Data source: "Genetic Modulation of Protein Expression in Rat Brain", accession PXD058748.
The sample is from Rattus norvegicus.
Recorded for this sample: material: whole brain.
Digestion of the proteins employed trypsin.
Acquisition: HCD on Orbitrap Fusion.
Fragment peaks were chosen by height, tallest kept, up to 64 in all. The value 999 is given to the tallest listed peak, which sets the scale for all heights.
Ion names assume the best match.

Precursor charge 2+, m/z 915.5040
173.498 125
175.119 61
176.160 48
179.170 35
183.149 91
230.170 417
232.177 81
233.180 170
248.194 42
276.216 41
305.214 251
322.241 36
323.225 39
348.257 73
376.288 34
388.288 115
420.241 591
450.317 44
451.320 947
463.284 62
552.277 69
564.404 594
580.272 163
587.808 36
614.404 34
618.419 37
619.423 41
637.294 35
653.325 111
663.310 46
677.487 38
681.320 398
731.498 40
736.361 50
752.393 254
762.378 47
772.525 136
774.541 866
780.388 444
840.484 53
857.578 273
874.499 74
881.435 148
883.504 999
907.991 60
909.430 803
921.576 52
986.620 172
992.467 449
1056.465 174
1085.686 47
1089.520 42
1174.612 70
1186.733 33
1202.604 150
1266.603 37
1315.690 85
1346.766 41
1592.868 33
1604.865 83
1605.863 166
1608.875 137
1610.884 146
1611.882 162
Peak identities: {"tag ion": 305.214, "b1": 420.241, "y1": 451.320, "a2": 552.277, "y2": 564.404, "b2": 580.272, "a3": 653.325, "b3-H2O": 663.310, "y3": 677.487, "b3": 681.320, "a4": 752.393, "b4-H2O": 762.378, "y4": 774.541, "b4": 780.388, "y5-CH4SO": 857.578, "a5": 881.435, "parent-CH4SO²⁺": 883.504, "b5": 909.430, "y5": 921.576, "y6-CH4SO": 986.620, "b6-CH4SO": 992.467, "b6": 1056.465, "y7-CH4SO": 1085.686, "b7-CH4SO": 1089.520, "y8-CH4SO": 1186.733, "b8-CH4SO": 1202.604, "b8": 1266.603, "b9-CH4SO": 1315.690, "y9-CH4SO": 1346.766}
Possible identities: {"[+304.2071]-DC[+57.0215]TVEM[+15.9949]PILK[+304.2071]": "99%"}
Formula: C67[13C]14H138N14[15N]4O24S2
Theoretical neutral mass: 1828.9924 Da
Intensity explained: 74%
Cleavages seen: 9 of 9
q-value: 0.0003
Measured neutral mass: 1828.993 Da